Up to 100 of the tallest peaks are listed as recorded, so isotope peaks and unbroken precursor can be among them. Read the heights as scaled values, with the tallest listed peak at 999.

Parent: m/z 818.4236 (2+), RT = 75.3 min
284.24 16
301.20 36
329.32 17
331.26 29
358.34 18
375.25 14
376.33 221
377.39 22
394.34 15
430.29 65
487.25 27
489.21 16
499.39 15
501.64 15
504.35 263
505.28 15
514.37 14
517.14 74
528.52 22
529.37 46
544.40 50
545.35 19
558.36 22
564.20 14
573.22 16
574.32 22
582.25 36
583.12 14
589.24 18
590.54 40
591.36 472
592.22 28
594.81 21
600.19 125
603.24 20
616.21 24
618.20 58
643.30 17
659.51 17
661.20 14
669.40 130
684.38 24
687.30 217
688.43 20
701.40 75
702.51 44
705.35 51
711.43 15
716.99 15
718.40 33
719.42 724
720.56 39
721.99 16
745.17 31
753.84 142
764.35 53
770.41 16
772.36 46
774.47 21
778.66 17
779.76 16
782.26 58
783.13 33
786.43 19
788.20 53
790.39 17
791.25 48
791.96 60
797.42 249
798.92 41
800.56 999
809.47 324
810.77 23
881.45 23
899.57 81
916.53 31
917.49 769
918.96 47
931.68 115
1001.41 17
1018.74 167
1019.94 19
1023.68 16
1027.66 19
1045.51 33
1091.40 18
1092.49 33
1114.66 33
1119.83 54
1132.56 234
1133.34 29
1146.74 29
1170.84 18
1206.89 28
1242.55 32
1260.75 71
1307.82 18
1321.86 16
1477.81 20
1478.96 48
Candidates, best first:
1. (ac)-SGQDSTSLVQSQK(tmt), confident, 99%
PTMs: acetylation on the N-terminus and a TMT 6/10/11-plex tag on K13 | Precursor mass error: +0.7 ppm | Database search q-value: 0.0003 | Source protein: Protein kinase domain-containing protein (PAPYR_568, A0ABQ8UWT9) | Measured neutral mass: 1634.833 Da | Order not shown by the fragments: G2-D4, L8-V9
Annotated peaks: y5-H2O+ or b8-H2O+ at 800.56, b9+ at 917.49, y4+ at 719.42, y3+ at 591.36, parent-H2O++ at 809.47, y2+ at 504.35, b11+ at 1132.56, y1+ at 376.33, b7-H2O+ at 687.30, y7+ at 1018.74, y12++ at 753.84, b6-H2O+ at 600.19, y6+ at 931.68, b9-H2O+ at 899.57, y4-H2O+ at 701.40, b5+ at 517.14, b12+ at 1260.75, b4+ at 430.29, b6+ at 618.20, y8+ at 1119.83, b7+ at 705.35, y4+ isotope at 720.56, b10+ at 1045.51, b11-H2O+ at 1114.66, b12-H2O+ at 1242.55, y3+ isotope at 592.22, y9+ at 1206.89, y3-NH3+ at 574.32, y1+ isotope at 377.39, y7+ isotope at 1019.94, y2+ isotope at 505.28

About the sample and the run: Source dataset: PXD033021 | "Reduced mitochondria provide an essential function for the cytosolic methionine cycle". The sample was sourced from Paratrimastix pyriformis. Experimental condition: material: cells; tmt channels: differential centrifugation subcellular fractions (LOPIT). Proteolysis was carried out with trypsin. Tandem mass spectra were obtained on Orbitrap Fusion by means of CID fragmentation. The fragment scans are low resolution (about ±0.5 m/z).